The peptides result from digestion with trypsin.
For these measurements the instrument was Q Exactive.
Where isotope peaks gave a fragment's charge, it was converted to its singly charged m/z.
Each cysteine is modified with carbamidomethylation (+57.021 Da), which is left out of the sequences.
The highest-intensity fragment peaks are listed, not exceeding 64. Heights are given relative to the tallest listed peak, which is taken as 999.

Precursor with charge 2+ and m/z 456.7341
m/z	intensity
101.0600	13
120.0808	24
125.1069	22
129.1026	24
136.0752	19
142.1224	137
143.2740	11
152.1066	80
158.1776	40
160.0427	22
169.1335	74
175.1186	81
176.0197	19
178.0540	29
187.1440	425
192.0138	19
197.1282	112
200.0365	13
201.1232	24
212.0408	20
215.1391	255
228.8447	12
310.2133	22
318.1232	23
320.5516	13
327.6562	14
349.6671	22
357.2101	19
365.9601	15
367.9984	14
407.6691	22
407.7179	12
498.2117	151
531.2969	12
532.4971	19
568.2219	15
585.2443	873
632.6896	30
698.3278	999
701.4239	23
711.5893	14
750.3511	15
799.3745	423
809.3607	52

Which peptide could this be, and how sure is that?
LTISYCR
Certainty: 99%

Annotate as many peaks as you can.
| m/z | ion |
|---|---|
| 175.1186 | y1 +R |
| 498.2117 | y3 +YC |
| 585.2443 | y4 +S |
| 698.3278 | y5 +I |
| 349.6671 | y5++ |
| 799.3745 | y6 +T |
| 215.1391 | b2 +LT |
| 318.1232 | y2-NH3 |
| 568.2219 | y4-NH3 |
| 197.1282 | b2-H2O |
| 310.2133 | b3-H2O |
| 187.1440 | a2 |
| 201.1232 | internal IS |
| 136.0752 | immonium Y |